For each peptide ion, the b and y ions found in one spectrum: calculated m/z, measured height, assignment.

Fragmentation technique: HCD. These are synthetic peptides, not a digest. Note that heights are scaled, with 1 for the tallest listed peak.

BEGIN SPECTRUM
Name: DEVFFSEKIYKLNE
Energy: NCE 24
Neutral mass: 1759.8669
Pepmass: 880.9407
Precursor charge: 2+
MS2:
1499.778  0.12 b12
1417.736  0.13 y11
1386.694  0.15 b11
1270.668  0.31 y10
1258.599  0.27 b10
1123.599  0.54 y9
1095.536  0.39 b9
1036.567  0.14 y8
982.452  0.08 b8
907.525  0.24 y7
854.357  0.07 b7
823.427  0.25 y13(2+)
807.414  0.64 b13(2+)
779.430  0.21 y6
758.906  0.41 y12(2+)
750.393  0.64 b12(2+)
725.314  0.08 b6
709.372  0.62 y11(2+)
693.851  0.04 b11(2+)
666.346  0.38 y5
638.282  0.19 b5
635.838  0.28 y10(2+)
562.303  0.04 y9(2+)
503.282  0.42 y4
491.214  0.52 b4
375.187  0.35 y3
344.145  1.00 b3
262.103  0.38 y2
245.077  0.89 b2
148.060  0.03 y1
END SPECTRUM

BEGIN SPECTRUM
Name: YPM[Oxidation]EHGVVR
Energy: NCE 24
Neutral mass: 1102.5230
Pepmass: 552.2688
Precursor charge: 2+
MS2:
940.467  0.02 y8
929.419  0.04 b8
843.414  0.13 y7
830.350  0.02 b7
731.282  0.01 b6
696.379  0.09 y6
674.260  0.04 b5
567.336  0.11 y5
537.201  0.05 b4
470.737  1.00 y8(2+)
430.277  0.08 y4
422.211  0.25 y7(2+)
408.159  0.02 b3
373.256  0.01 y3
284.172  0.01 y5(2+)
274.187  0.02 y2
261.123  0.06 b2
175.119  0.07 y1
END SPECTRUM

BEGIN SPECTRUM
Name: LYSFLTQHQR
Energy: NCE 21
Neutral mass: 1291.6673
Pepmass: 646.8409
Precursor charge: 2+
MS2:
1179.591  0.02 y9
1118.563  0.09 b9
1016.527  0.49 y8
990.504  0.12 b8
929.495  0.17 y7
853.445  0.03 b7
782.427  0.27 y6
725.387  0.03 b6
669.343  0.56 y5
624.339  0.14 b5
590.299  0.31 y9(2+)
568.295  0.17 y4
511.255  0.08 b4
508.767  1.00 y8(2+)
465.251  0.20 y7(2+)
440.236  0.21 y3
391.717  0.02 y6(2+)
364.187  0.11 b3
303.178  0.18 y2
277.155  0.26 b2
175.119  0.09 y1
END SPECTRUM

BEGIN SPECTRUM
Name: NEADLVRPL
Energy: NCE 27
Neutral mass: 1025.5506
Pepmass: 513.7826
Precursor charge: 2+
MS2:
895.463  0.01 b8
798.410  0.10 b7
783.472  1.00 y7
712.435  0.54 y6
642.309  0.01 b6
597.408  0.22 y5
543.241  0.03 b5
484.324  0.31 y4
448.235  0.02 b8(2+)
430.157  0.10 b4
399.709  0.01 b7(2+)
385.256  0.21 y3
315.130  0.16 b3
244.093  0.49 b2
229.155  0.15 y2
132.102  0.01 y1
END SPECTRUM

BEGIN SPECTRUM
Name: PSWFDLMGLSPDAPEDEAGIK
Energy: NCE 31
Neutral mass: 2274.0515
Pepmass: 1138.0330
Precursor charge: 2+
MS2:
1642.799  0.10 y16
1529.715  0.26 y15
1398.675  0.69 y14
1341.653  0.17 y13
1228.569  0.79 y12
1141.537  1.00 y11
1134.529  0.14 b10
1047.497  0.16 b9
1044.484  0.09 y10
934.413  0.14 b8
929.457  0.49 y9
877.391  0.18 b7
858.420  0.54 y8
746.351  0.30 b6
633.267  0.55 b5
632.325  0.13 y6
518.240  0.12 b4
517.298  0.14 y5
388.255  0.14 y4
371.171  0.22 b3
317.218  0.06 y3
260.197  0.03 y2
185.092  0.09 b2
147.113  0.05 y1
END SPECTRUM

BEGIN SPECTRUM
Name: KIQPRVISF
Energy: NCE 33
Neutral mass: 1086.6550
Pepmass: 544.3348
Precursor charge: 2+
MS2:
959.567  0.59 y8
922.583  0.04 b8
846.483  1.00 y7
835.551  0.08 b7
722.467  0.04 b6
718.425  0.81 y6
621.372  0.04 y5
461.795  0.06 b8(2+)
423.745  0.01 y7(2+)
418.279  0.08 b7(2+)
370.245  0.09 b3
361.737  0.03 b6(2+)
312.203  0.03 b5(2+)
253.118  0.15 y2
242.186  0.07 b2
166.086  0.12 y1
END SPECTRUM

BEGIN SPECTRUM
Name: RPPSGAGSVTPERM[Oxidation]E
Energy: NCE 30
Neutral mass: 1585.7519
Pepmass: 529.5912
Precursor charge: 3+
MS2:
1021.462  0.01 y9
964.440  0.01 y8
910.474  0.10 b10
877.408  0.02 y7
809.426  0.31 b9
778.340  0.29 y6
720.357  0.01 b14(2+)
710.358  0.37 b8
677.292  1.00 y5
646.839  0.01 b13(2+)
623.326  0.10 b7
580.240  0.05 y4
566.305  0.05 b6
504.267  0.01 b11(2+)
495.267  0.03 b5
455.741  0.45 b10(2+)
451.197  0.04 y3
438.246  0.01 b4
405.217  0.07 b9(2+)
389.674  0.21 y6(2+)
355.683  0.15 b8(2+)
339.150  0.54 y5(2+)
312.167  0.02 b7(2+)
295.096  0.01 y2
283.656  0.02 b6(2+)
254.161  0.01 b2
148.060  0.02 y1
END SPECTRUM

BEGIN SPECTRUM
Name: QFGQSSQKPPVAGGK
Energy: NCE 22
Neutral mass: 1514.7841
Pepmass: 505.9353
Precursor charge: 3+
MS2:
694.370  0.11 y14(2+)
625.367  0.37 y7
620.836  0.65 y13(2+)
592.325  0.09 y12(2+)
528.296  1.00 y11(2+)
484.780  0.24 y10(2+)
441.264  0.05 y9(2+)
377.235  0.12 y8(2+)
333.156  0.15 b3
332.193  0.05 y4
313.187  0.30 y7(2+)
276.134  0.07 b2
264.661  0.01 y6(2+)
261.156  0.02 y3
147.113  0.04 y1
END SPECTRUM

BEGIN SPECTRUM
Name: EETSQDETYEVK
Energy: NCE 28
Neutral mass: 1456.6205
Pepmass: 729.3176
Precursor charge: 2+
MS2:
1199.543  0.53 y10
1098.495  0.66 y9
1011.463  0.36 y8
883.404  1.00 y7
768.377  0.28 y6
639.335  0.29 y5
600.275  0.33 y10(2+)
538.287  0.32 y4
259.092  0.48 b2
246.181  0.28 y2
147.113  0.51 y1
END SPECTRUM

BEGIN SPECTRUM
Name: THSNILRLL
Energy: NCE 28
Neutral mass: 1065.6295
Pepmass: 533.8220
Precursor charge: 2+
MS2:
965.589  0.01 y8
935.542  0.01 b8
828.530  1.00 y7
822.458  0.01 b7
741.498  0.19 y6
666.357  0.02 b6
627.455  0.05 y5
553.273  0.04 b5
514.371  0.10 y4
483.298  0.31 y8(2+)
468.275  0.09 b8(2+)
440.189  0.02 b4
411.733  0.09 b7(2+)
401.287  0.04 y3
326.146  0.07 b3
245.186  0.01 y2
239.114  0.62 b2
132.102  0.02 y1
END SPECTRUM

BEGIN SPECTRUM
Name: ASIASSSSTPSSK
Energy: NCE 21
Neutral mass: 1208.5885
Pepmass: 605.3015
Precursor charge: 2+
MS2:
938.443  1.00 y10
867.405  0.98 y9
792.373  0.12 b9
780.373  0.63 y8
693.341  0.35 y7
604.294  0.14 b7
526.267  0.54 y11(2+)
519.277  0.12 y5
517.262  0.12 b6
469.725  0.11 y10(2+)
430.230  0.13 b5
418.230  0.49 y4
343.198  0.60 b4
272.160  0.32 b3
END SPECTRUM

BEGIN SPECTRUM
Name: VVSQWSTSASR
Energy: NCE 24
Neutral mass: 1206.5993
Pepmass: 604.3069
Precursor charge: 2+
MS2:
1009.470  1.00 y9
922.438  0.09 y8
794.379  0.71 y7
608.300  0.56 y6
600.314  0.10 b5
521.268  0.12 y5
505.239  0.39 y9(2+)
461.723  0.15 y8(2+)
420.220  0.08 y4
414.235  0.08 b4
286.176  0.07 b3
199.144  0.59 b2
END SPECTRUM

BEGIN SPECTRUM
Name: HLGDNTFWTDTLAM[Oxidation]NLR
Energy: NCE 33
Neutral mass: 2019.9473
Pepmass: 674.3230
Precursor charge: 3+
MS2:
1288.559  0.03 b11
1236.604  0.13 y10
1187.512  0.10 b10
1072.485  0.08 b9
1050.525  0.37 y9
971.437  0.27 b8
949.477  0.38 y8
834.450  0.27 y7
785.358  1.00 b7
733.403  0.33 y6
644.783  0.03 b11(2+)
638.289  0.68 b6
620.318  0.97 y5
549.281  0.28 y4
537.242  0.18 b5
536.746  0.02 b9(2+)
486.222  0.09 b8(2+)
423.199  0.15 b4
417.729  0.02 y7(2+)
402.246  0.16 y3
367.205  0.04 y6(2+)
319.648  0.04 b6(2+)
288.203  0.08 y2
251.150  0.26 b2
175.119  0.28 y1
END SPECTRUM